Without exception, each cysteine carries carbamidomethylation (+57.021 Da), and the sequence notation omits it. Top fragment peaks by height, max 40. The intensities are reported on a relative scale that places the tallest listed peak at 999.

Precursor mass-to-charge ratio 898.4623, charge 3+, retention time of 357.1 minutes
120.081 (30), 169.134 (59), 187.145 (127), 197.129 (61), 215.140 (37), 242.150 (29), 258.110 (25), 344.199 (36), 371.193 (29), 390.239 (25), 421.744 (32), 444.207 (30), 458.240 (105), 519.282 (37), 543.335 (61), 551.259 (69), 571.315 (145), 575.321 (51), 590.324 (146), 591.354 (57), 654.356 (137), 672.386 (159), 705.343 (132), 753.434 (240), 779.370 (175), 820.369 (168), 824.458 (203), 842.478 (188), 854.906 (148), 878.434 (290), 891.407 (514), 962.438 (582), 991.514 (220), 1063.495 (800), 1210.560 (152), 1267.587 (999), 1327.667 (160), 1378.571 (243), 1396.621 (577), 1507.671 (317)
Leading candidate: TLPVFNLTVALQEGFTAADDAEKDK (0.99)
Mods: none | Formula: C120H189N29O41 | Precursor mass error: +2.0 ppm | Bond coverage: 13 of 24 | Protein match: glutamine--tRNA ligase (BN1205_007070, B6KTZ0) | Organism: Toxoplasma gondii | Stretches of unproven order: T1-L2, P3-V9, A10-Q12, K23-K25
Ion assignments: 120.081 (immonium F) | 187.145 (a(2)) | 197.129 (b(2)-18) | 215.140 (b(2)) | 242.150 (LQ internal) | 258.110 (QE internal) | 344.199 (PVF internal) | 371.193 (LQE internal) | 390.239 (y(3)) | 444.207 (DAEK internal) | 458.240 (PVFN internal) | 519.282 (y(4)) | 590.324 (y(5)) | 654.356 (b(6)-18) | 705.343 (y(6)) | 820.369 (y(7)) | 854.906 (y(16)(2+)) | 891.407 (y(8)) | 962.438 (y(9)) | 1063.495 (y(10)) | 1210.560 (y(11)) | 1267.587 (y(12)) | 1396.621 (y(13)) | 1507.671 (y(14)-17)

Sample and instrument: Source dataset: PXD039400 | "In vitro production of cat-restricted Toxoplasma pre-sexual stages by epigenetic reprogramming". Organisms in this study: Homo sapiens and Toxoplasma gondii RH. Experimental condition: strain: RH AP2XII-1 mAID / AP2XI-2 mAID; material: infected human foreskin fibroblast cells; genotype: AP2XII-1 and AP2XI-2 conditional double knockdown (auxin-inducible degron); treatment: indole-3-acetic acid (AP2 depletion); time: 48 h; medium: DMEM with 10% fetal bovine serum. The protease used was trypsin. Data were collected on Q Exactive HF.